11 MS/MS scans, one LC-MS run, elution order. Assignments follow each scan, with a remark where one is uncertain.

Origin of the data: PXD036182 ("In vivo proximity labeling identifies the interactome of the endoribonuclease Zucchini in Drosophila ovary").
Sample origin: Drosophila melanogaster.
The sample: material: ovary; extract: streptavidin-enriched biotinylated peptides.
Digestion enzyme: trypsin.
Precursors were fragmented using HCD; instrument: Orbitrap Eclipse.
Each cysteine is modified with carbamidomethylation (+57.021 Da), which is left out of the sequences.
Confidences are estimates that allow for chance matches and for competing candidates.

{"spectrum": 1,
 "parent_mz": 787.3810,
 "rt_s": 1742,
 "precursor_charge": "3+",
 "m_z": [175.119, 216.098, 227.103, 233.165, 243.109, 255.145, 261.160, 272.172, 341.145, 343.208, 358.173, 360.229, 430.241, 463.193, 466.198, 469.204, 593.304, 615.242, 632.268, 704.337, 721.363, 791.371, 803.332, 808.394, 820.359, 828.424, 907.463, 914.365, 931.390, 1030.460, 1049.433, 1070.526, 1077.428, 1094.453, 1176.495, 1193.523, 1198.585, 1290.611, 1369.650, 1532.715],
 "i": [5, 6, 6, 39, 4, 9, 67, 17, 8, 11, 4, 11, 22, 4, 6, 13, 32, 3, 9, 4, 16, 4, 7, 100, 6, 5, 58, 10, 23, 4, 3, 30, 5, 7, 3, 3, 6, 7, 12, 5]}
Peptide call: LFVPENQYGNQYVSQYSAPR
Match confidence: secure
Other contenders: none in contention
Organism: Drosophila melanogaster
Fragment matches:
175.119: y1
216.098: SQ internal
227.103: PE internal
233.165: a2
243.109: NQ internal
255.145: y2-NH3
261.160: b2
272.172: y2
341.145: PEN internal
343.208: y3
360.229: b3
430.241: y4
463.193: NQYG internal
469.204: PENQ internal
593.304: y5
632.268: PENQY internal
704.337: y6-NH3
721.363: y6
791.371: y7-NH3
808.394: y7
828.424: b7
907.463: y8
1070.526: y9
1198.585: y10
1290.611: b11
1369.650: y12
1532.715: y13

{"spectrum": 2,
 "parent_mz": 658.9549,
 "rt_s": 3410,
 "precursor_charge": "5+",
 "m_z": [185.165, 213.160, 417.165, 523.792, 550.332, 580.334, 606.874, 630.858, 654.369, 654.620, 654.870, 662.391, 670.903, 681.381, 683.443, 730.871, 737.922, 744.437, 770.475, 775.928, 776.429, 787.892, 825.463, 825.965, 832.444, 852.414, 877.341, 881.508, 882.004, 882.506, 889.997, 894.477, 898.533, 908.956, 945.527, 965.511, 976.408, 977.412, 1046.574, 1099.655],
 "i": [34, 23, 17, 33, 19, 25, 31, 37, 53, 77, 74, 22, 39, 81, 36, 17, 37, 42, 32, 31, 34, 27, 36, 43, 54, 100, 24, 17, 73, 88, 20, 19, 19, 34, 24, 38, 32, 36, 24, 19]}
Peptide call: GDKPTTIVREFTDNELITTLTIGNVKCVR
Match confidence: probable
Other contenders: none in contention
Organism: Drosophila melanogaster
Fragment matches:
523.792: y9²⁺
580.334: y10²⁺
630.858: y11²⁺
681.381: y12²⁺
730.871: b13²⁺
737.922: y13²⁺
787.892: b14²⁺
832.444: y7
852.414: b15²⁺
908.956: b16²⁺
945.527: y8
1046.574: y9

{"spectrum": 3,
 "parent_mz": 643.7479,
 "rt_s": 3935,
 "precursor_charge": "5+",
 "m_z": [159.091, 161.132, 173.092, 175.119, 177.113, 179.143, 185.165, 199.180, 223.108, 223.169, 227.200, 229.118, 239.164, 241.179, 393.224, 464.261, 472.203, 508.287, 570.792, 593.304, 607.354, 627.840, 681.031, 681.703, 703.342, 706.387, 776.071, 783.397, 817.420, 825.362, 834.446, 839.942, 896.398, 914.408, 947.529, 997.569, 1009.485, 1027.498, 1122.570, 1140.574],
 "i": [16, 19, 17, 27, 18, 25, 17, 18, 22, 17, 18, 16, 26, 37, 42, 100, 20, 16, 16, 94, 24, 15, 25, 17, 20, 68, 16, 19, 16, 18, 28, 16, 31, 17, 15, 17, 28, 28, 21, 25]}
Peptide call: EQWRADGALLLMEAKKENIALQLEAAFR
Match confidence: probable
Other contenders: none in contention
Organism: Drosophila melanogaster
Fragment matches:
159.091: imm(W)
175.119: y1
393.224: y3
464.261: y4
570.792: b10²⁺
593.304: y5
706.387: y6
817.420: y7-NH3
825.362: b7-H2O
834.446: y7
896.398: b8-H2O
914.408: b8
947.529: y8
1009.485: b9-H2O
1027.498: b9
1122.570: b10-H2O
1140.574: b10

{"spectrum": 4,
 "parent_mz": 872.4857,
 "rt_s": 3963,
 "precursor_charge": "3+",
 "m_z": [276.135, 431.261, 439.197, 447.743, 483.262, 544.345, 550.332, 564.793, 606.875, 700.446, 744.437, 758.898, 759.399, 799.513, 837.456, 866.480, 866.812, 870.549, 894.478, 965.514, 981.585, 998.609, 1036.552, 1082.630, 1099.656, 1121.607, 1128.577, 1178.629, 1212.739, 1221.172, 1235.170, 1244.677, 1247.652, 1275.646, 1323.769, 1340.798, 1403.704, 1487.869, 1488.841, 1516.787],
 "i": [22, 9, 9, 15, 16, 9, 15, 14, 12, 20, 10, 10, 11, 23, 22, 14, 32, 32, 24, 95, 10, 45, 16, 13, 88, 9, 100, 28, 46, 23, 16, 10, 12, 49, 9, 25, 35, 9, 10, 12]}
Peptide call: (pyro)-QAGLRQSLGAYFQLTQAVRLGNLK
Match confidence: secure
Other contenders: none in contention
Organism: Drosophila melanogaster
Fragment matches:
276.135: FQ internal
431.261: y4
439.197: YFQ internal
447.743: b9²⁺
483.262: b10²⁺
544.345: y5
550.332: y10²⁺
564.793: b11²⁺
606.875: y11²⁺
700.446: y6
744.437: y13²⁺
758.898: b14²⁺
759.399: b14²⁺ iso1
799.513: y7
837.456: b8
866.480: parent-H2O³⁺
866.812: parent-NH3³⁺
870.549: y8
894.478: b9
965.514: b10
981.585: y9-NH3
998.609: y9
1036.552: b19²⁺
1082.630: y10-NH3
1099.656: y10
1121.607: b21²⁺
1128.577: b11
1178.629: b22²⁺
1212.739: y11
1235.170: b23²⁺
1247.652: a12
1275.646: b12
1323.769: y12-NH3
1340.798: y12
1403.704: b13
1487.869: y13
1516.787: b14

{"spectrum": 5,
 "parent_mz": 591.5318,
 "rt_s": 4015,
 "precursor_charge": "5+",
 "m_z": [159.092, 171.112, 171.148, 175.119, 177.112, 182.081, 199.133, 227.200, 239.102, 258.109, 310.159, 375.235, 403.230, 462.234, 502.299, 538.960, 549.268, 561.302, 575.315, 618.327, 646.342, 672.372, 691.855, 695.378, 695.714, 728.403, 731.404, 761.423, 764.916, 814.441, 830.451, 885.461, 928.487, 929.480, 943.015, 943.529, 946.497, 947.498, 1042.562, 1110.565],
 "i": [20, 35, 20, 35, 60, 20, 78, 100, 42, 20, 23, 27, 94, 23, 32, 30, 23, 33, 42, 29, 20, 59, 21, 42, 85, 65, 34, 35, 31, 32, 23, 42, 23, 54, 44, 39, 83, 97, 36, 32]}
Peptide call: VAKELMVVAQEVKIIRALACNDVVER
Match confidence: probable
Other contenders: none in contention
Organism: Drosophila melanogaster
Fragment matches:
171.112: b2
175.119: y1
403.230: y3
502.299: y4
672.372: b6
695.378: y18³⁺
695.714: y18³⁺ iso1
728.403: y19³⁺
761.423: y20³⁺
764.916: y13²⁺
943.015: y16²⁺
1042.562: y18²⁺

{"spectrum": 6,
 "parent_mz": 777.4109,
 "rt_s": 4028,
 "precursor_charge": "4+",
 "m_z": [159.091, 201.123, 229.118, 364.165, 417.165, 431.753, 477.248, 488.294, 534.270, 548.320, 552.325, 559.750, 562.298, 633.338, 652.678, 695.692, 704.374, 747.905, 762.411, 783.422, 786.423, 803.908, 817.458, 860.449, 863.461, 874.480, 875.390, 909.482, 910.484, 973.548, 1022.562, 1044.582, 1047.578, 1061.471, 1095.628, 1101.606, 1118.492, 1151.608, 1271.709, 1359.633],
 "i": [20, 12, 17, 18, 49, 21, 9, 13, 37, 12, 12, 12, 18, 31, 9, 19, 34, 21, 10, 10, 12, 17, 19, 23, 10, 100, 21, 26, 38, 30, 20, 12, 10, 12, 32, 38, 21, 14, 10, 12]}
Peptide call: KLRQAHQIQCVEDLVHEIFTVGPNFK
Match confidence: probable
Other contenders: none in contention
Organism: Drosophila melanogaster
Fragment matches:
431.753: b7²⁺
488.294: b8²⁺
552.325: b9²⁺
562.298: y5
652.678: b16³⁺
695.692: b17³⁺
762.411: y7
803.908: b13²⁺
860.449: b14²⁺
909.482: y8
1022.562: y9
1151.608: y10
Probable co-eluting peptide: VEAGSTCAVWGLGAVGLAVGLGCK, 3+, precursor 778.06. Ions: b2 229.118, y3 364.165, y4 477.248, y5 534.270, y6 633.338, y7 704.374, y8 817.458, y9 874.480, b9 875.390, y10 973.548, y11 1044.582, b10 1061.471, y12 1101.606, b11 1118.492, y14 1271.709, b14 1359.633

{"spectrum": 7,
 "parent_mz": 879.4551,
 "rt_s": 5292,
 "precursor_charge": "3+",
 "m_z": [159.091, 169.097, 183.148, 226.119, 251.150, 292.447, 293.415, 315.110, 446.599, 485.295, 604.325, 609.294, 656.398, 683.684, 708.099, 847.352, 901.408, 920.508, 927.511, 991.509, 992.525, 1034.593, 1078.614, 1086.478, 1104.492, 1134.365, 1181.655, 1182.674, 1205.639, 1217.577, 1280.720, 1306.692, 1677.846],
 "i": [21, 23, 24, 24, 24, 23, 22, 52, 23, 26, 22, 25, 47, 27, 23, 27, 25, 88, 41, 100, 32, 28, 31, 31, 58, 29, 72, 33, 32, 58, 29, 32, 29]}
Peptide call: LHFCASMLSGLLTTITSM(ox)PLDIAK
Match confidence: probable
Other contenders: none in contention
Organism: Drosophila melanogaster
Fragment matches:
251.150: b2
609.294: b11²⁺
656.398: y6
847.352: b7
927.511: y9-CH4SO
991.509: y9
1086.478: b10-H2O
1104.492: b10
1205.639: y11
1217.577: b11
1306.692: y12

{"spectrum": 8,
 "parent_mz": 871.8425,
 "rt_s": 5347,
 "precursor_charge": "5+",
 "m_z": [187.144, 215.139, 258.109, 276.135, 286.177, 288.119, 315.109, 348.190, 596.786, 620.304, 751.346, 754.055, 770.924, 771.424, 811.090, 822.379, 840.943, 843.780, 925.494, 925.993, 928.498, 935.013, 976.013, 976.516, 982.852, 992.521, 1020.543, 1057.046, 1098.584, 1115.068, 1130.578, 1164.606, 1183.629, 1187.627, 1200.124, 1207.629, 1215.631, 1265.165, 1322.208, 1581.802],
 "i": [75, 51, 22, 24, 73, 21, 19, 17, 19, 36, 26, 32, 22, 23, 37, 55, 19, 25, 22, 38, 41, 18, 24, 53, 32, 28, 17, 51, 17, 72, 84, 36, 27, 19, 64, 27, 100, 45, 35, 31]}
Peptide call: FQSSAVMALQEASEAYLVGLFEDTNLCAIHAKRVTIM(ox)PK
Match confidence: probable
Other contenders: none in contention
Organism: Drosophila melanogaster
Fragment matches:
276.135: b2
288.119: EAS internal
348.190: AYL internal
620.304: b6
751.346: b7
754.055: y19³⁺
770.924: y13²⁺
771.424: y13²⁺ iso1
822.379: b8
843.780: y22³⁺
935.013: y16²⁺
992.521: y17²⁺
1057.046: y18²⁺
1098.584: y19-CH4SO²⁺
1130.578: y19²⁺
1183.629: y21-CH4SO²⁺
1215.631: y21²⁺
1265.165: y22²⁺

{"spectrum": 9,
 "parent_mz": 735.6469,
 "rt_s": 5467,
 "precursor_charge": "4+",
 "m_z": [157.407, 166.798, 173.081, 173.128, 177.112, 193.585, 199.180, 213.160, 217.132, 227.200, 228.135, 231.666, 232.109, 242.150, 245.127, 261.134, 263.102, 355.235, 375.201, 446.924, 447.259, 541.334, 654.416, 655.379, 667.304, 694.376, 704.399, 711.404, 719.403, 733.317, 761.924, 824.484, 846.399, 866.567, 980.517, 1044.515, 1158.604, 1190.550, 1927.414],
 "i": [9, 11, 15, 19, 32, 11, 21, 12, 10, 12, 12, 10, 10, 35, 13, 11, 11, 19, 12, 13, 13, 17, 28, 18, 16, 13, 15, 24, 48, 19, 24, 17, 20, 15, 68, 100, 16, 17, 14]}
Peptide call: IQLIENLLDKVNEM(ox)IIGGGM(ox)AFTFLK
Match confidence: probable
Other contenders: none in contention
Organism: Drosophila melanogaster
Fragment matches:
228.135: IGG internal
242.150: b2
355.235: b3
655.379: y5
694.376: b6-NH3
711.404: b6
761.924: b13²⁺
824.484: b7
980.517: parent³⁺
1044.515: y10

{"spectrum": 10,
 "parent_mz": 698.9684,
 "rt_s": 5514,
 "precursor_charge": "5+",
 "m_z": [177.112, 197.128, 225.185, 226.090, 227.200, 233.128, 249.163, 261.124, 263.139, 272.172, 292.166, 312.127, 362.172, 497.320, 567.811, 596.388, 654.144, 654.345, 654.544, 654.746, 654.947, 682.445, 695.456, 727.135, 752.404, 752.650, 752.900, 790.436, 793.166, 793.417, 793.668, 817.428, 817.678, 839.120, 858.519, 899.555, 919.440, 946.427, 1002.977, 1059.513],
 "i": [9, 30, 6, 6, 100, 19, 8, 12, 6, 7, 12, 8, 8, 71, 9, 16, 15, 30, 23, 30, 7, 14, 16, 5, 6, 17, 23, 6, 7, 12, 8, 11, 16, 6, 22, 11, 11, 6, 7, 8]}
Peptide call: (pyro)-QIPYTMMKFACFERTVELLYKYVVPKPR
Match confidence: uncertain
Other contenders: none in contention
Fragment matches:
197.128: a2
249.163: y4²⁺
272.172: y2
362.172: PYT internal
497.320: y4
596.388: y5
654.144: y26⁵⁺
654.345: y26⁵⁺ iso1
654.544: y26⁵⁺ iso2
654.746: y26⁵⁺ iso3
695.456: y6
839.120: y20³⁺
858.519: y7

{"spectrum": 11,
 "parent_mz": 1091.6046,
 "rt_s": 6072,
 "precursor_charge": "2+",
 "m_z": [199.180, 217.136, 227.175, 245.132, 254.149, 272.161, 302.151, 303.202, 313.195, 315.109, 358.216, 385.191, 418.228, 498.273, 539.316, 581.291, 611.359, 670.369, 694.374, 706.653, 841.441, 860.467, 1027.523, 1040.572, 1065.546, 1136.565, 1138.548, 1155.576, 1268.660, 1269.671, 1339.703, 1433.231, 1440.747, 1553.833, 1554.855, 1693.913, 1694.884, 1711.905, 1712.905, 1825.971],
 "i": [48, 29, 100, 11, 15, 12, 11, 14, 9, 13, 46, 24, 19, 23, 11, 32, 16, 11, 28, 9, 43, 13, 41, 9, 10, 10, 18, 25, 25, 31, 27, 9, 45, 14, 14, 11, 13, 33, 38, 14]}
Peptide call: IIMIGTLTALQWFIYDGVK
Match confidence: secure
Other contenders: none in contention
Organism: Drosophila melanogaster
Fragment matches:
199.180: a2
217.136: IM-CO internal
227.175: b2
245.132: IM internal
254.149: IGT-H2O internal
272.161: IGT internal
302.151: MIG internal
303.202: y3
358.216: b3
418.228: y4
581.291: y5
611.359: b6-H2O
694.374: y6
841.441: y7
1027.523: y8
1138.548: y9-NH3
1155.576: y9
1268.660: y10
1269.671: y10 iso1
1339.703: y11
1440.747: y12
1553.833: y13
1694.884: y15-NH3
1711.905: y15
1712.905: y15 iso1